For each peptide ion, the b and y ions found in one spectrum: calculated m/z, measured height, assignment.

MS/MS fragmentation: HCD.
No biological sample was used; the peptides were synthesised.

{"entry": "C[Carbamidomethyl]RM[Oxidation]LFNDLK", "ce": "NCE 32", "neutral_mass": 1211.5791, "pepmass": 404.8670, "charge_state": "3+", "productMz": [464.17, 260.20, 147.11, 317.14, 232.59, 489.27, 577.26, 636.34, 375.22, 159.07, 724.33, 289.13, 749.42, 318.67, 953.40, 362.67, 477.20], "I": [100, 91, 84, 74, 73, 69, 64, 26, 19, 16, 6, 5, 3, 2, 1, 1, 1], "ion": ["b3", "y2", "y1", "b2", "b3²⁺", "y4", "b4", "y5", "y3", "b2²⁺", "b5", "b4²⁺", "y6", "y5²⁺", "b7", "b5²⁺", "b7²⁺"]}

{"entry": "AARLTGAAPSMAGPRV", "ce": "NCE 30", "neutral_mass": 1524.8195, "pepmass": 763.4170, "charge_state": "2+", "productMz": [814.42, 712.41, 704.88, 1013.52, 1114.57, 1098.57, 299.18, 1155.59, 885.46, 1027.54, 641.37, 143.08, 727.90, 513.31, 428.26], "I": [100, 74, 73, 68, 67, 56, 54, 43, 34, 28, 20, 18, 17, 16, 16], "ion": ["y8", "b8", "b15²⁺", "y11", "y12", "b12", "b3", "b13", "y9", "b11", "b7", "b2", "y15²⁺", "b5", "y4"]}

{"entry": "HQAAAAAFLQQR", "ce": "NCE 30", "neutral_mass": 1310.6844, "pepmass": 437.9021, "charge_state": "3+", "productMz": [431.24, 544.32, 550.27, 621.31, 691.39, 479.24, 175.12, 762.43, 768.38, 303.18, 408.20, 266.12, 346.20, 337.16, 275.64, 272.66], "I": [100, 96, 78, 68, 52, 47, 28, 24, 23, 21, 14, 14, 13, 12, 8, 8], "ion": ["y3", "y4", "b6", "b7", "y5", "b5", "y1", "y6", "b8", "y2", "b4", "b2", "y5²⁺", "b3", "b6²⁺", "y4²⁺"]}

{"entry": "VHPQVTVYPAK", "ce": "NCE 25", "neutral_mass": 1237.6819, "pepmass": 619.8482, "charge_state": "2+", "productMz": [1002.56, 237.13, 501.78, 570.31, 315.20, 924.49, 478.27, 561.31, 777.45, 147.11, 678.38, 905.51, 761.43, 1092.58, 462.25, 511.28, 334.19, 577.33, 462.75, 218.15, 662.36], "I": [100, 71, 21, 10, 6, 4, 3, 3, 2, 2, 2, 2, 2, 1, 1, 1, 1, 1, 1, 1, 1], "ion": ["y9", "b2", "y9²⁺", "y10²⁺", "y3", "b8", "y4", "b5", "y7", "y1", "y6", "y8", "b7", "b10", "b4", "b9²⁺", "b3", "y5", "b8²⁺", "y2", "b6"]}

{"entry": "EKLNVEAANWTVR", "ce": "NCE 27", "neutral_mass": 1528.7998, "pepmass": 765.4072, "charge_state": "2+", "productMz": [946.47, 1159.59, 817.43, 1272.67, 371.23, 1045.54, 746.39, 700.89, 584.34, 258.14, 675.36, 485.27, 375.24, 561.31, 175.12, 713.38, 784.42, 274.19, 855.46, 678.35, 636.84, 969.50, 1256.63, 1155.58, 1355.70, 523.27], "I": [100, 54, 47, 42, 34, 33, 27, 18, 15, 14, 13, 9, 8, 7, 7, 7, 5, 4, 3, 2, 2, 2, 2, 1, 1, 1], "ion": ["y8", "y10", "y7", "y11", "b3", "y9", "y6", "y12²⁺", "b5", "b2", "y5", "b4", "y3", "y4", "y1", "b6", "b7", "y2", "b8", "b12²⁺", "y11²⁺", "b9", "b11", "b10", "b12", "y9²⁺"]}

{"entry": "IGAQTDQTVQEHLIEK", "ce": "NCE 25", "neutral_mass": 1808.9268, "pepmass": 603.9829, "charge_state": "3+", "productMz": [848.93, 720.87, 171.11, 820.42, 147.11, 276.16, 896.48, 784.90, 670.35, 242.15, 370.21, 768.43, 389.24, 586.28, 639.38, 548.80, 612.83, 448.75, 502.32, 1096.60, 711.35, 832.42, 815.39, 654.81, 767.90, 1339.69], "I": [100, 52, 30, 27, 25, 17, 16, 15, 14, 13, 9, 9, 8, 8, 7, 6, 6, 5, 5, 3, 3, 3, 2, 2, 2, 2], "ion": ["y15²⁺", "y12²⁺", "b2", "y14²⁺", "y1", "y2", "y7", "y13²⁺", "y11²⁺", "b3", "b4", "y6", "y3", "b6", "y5", "y9²⁺", "y10²⁺", "y7²⁺", "y4", "y9", "b13²⁺", "b15²⁺", "b8", "b12²⁺", "b14²⁺", "y11"]}

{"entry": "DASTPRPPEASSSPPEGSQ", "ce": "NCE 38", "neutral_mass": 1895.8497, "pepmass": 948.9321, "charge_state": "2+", "productMz": [614.28, 517.23, 628.30, 147.08, 234.11, 1283.59, 951.45, 187.07, 1196.55, 891.42, 291.13, 1022.49, 274.10, 1109.52, 701.31, 420.17, 375.15, 725.36, 1522.71, 822.41, 1269.56], "I": [100, 37, 25, 25, 12, 12, 10, 9, 6, 4, 4, 4, 4, 4, 3, 2, 2, 2, 1, 1, 1], "ion": ["y6", "y5", "b6", "y1", "y2", "b13", "b9", "b2", "b12", "y18²⁺", "y3", "b10", "b3", "b11", "y7", "y4", "b4", "b7", "y15", "b8", "y13"]}

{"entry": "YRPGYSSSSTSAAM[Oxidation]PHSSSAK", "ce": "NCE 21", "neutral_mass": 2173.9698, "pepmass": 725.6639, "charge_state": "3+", "productMz": [726.33, 713.36, 731.82, 931.43, 658.30, 860.39, 357.18, 622.78, 1014.94, 928.41, 587.26, 320.17, 1002.47, 543.75, 479.25, 848.87, 1089.50, 1190.55, 430.70, 985.44, 1006.46], "I": [100, 2, 2, 1, 1, 1, 1, 1, 1, 1, 1, 1, 1, 1, 1, 1, 1, 1, 1, 1, 1], "ion": ["y15²⁺", "y7", "b14²⁺", "y9", "b13²⁺", "y8", "y7²⁺", "b12²⁺", "b20²⁺", "y19²⁺", "b11²⁺", "b2", "y10", "b10²⁺", "y5", "b16²⁺", "y11", "y12", "y8²⁺", "b9", "y20²⁺"]}